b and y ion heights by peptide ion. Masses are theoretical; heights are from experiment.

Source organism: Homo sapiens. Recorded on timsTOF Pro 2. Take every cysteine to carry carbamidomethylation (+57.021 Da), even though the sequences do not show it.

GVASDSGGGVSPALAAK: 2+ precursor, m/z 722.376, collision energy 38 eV
430.193 : 100 "b5"
1129.585 : 92 "y13"
402.271 : 73 "y4"
289.187 : 72 "y3"
1014.558 : 71 "y12"
631.268 : 68 "b8"
315.166 : 66 "b4"
688.290 : 64 "b9"
517.225 : 59 "b6"
813.483 : 56 "y9"
570.361 : 54 "y6"
787.358 : 52 "b10"
870.504 : 51 "y10"
971.443 : 46 "b12"
1155.564 : 40 "b14"
657.393 : 38 "y7"
756.461 : 36 "y8"
927.526 : 34 "y11"
1287.654 : 27 "y15"
1297.638 : 27 "b16"
874.390 : 22 "b11"
1216.617 : 10 "y14"
228.134 : 7 "b3"

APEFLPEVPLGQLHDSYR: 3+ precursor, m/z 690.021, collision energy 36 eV
812.428 : 100 "y14^2"
655.345 : 81 "b6"
298.140 : 77 "b3"
950.484 : 71 "y16^2"
593.304 : 70 "y10^2"
558.292 : 68 "b5"
642.838 : 64 "y11^2"
488.236 : 62 "y8^2"
790.384 : 62 "y6"
755.886 : 59 "y13^2"
883.456 : 49 "b8"
1150.614 : 47 "b11"
677.300 : 39 "y5"
445.208 : 38 "b4"
1185.601 : 34 "y10"
975.464 : 27 "y8"
540.241 : 20 "y4"
1093.593 : 19 "b10"

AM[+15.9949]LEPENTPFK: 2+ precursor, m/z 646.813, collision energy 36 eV
832.420 : 100 "y7"
1221.582 : 72 "y10"
391.234 : 63 "y3"
492.282 : 63 "y4"
1074.547 : 45 "y9"
332.164 : 42 "b3"
461.206 : 40 "b4"
735.367 : 40 "y6"
294.181 : 35 "y2"
606.325 : 26 "y5"
961.463 : 18 "y8"

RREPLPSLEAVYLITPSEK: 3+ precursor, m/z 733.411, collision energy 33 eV
561.288 : 100 "y5"
460.240 : 75 "y4"
624.857 : 72 "b11^2"
950.519 : 72 "y8"
625.337 : 67 "y11^2"
762.930 : 55 "b13^2"
869.996 : 47 "b15^2"
819.472 : 42 "b14^2"

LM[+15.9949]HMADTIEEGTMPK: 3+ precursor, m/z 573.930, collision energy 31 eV
715.290 : 100 "b6"
529.226 : 90 "b4"
476.254 : 89 "y4"
533.275 : 84 "y5"
244.166 : 77 "y2"
375.206 : 72 "y3"
662.318 : 68 "y6"
904.444 : 67 "y8"
791.360 : 57 "y7"
1058.464 : 55 "b9"
600.263 : 48 "b5"
816.338 : 46 "b7"
929.422 : 45 "b8"